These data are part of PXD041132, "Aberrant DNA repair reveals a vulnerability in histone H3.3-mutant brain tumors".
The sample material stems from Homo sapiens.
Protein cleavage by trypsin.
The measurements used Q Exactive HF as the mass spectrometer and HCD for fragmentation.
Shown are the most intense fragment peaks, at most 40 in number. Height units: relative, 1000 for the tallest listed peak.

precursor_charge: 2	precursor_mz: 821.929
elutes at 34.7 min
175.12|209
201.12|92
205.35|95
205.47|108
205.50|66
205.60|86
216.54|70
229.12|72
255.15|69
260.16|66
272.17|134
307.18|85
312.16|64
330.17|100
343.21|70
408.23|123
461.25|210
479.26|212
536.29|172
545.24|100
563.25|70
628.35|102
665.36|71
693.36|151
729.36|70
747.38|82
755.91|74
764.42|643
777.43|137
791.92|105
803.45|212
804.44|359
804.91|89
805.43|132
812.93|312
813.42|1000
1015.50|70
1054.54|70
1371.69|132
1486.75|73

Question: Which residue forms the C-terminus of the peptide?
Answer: R, arginine.

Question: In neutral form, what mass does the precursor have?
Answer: The expression (m/z − 1.00728) × 2 evaluates to 1641.843 Da.

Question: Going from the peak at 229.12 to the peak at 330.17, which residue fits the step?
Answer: The spacing comes out at 101.05. That corresponds to threonine (T), residue mass 101.05.

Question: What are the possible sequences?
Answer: DITLEASRENNKPR (prob. 99%)

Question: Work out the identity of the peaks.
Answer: parent-NH3 2+ 813.42, y13 2+ 764.42, parent-H2O 2+ 812.93, y1 175.12, y9 2+ 536.29, y2 272.17, b12 1371.69, y5 628.35, b3 330.17, a2 201.12, y13-NH3 2+ 755.91, b2 229.12, y9-NH3 1054.54, b9 1015.50, y2-NH3 255.15, b3-H2O 312.16

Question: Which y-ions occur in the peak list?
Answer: y1, y2, y5, y9 and y13.

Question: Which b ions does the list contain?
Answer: b2, b3, b9 and b12.

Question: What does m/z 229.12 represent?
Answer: The signal at m/z 229.12 corresponds to b2, namely the first 2 residues (DI), charge 1+.

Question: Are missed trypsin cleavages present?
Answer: missed=1; after R8.